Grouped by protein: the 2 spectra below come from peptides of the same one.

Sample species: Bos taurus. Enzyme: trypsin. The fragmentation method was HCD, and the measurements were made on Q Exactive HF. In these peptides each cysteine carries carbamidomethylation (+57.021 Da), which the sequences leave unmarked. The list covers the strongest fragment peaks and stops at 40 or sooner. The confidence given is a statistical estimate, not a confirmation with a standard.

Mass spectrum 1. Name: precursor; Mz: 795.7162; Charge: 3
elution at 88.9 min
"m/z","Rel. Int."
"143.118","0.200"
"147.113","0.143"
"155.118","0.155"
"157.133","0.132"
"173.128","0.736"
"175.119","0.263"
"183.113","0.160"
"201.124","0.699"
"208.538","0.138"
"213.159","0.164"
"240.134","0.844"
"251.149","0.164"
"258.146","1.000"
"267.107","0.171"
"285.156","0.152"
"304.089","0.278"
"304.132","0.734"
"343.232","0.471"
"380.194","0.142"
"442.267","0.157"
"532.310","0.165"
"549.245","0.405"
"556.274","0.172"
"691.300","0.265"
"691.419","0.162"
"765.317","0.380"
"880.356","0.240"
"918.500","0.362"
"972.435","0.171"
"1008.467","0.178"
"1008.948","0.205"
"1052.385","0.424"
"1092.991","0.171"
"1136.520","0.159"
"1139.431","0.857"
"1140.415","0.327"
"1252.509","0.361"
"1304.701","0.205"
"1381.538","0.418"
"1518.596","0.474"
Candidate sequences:
* LSGLANVVLHELSGDDTDENMR, 99%
Annotation: 175.119 = y1, 549.245 = y4, 765.317 = y6, 880.356 = y7, 1052.385 = y9, 1139.431 = y10, 1252.509 = y11, 1381.538 = y12, 1518.596 = y13, 972.435 = y17 2+, 1136.520 = y21 2+, 201.124 = b2, 258.146 = b3, 442.267 = b5, 183.113 = b2-H2O, 240.134 = b3-H2O, 173.128 = a2, 213.159 = internal VL, 251.149 = internal LH, 267.107 = internal HE, 285.156 = internal ANV, 380.194 = internal LHE

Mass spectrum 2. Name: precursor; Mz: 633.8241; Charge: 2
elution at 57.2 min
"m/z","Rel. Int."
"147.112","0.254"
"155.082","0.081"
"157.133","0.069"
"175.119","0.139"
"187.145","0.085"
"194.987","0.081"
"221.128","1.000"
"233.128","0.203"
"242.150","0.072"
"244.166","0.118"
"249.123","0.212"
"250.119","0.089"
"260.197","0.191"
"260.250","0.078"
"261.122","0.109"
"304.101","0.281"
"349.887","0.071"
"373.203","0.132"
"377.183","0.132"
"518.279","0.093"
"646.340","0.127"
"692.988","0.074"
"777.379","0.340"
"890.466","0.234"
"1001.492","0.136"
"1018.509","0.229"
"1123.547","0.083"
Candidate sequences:
* TFQIMQEELK, 99%
Annotation: 147.112 = y1, 260.197 = y2, 518.279 = y4, 646.340 = y5, 777.379 = y6, 890.466 = y7, 249.123 = b2, 377.183 = b3, 1001.492 = y8-NH3, 221.128 = a2, 242.150 = internal QI

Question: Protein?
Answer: Golgin B1 (GOLGB1, A0AAA9SMB5).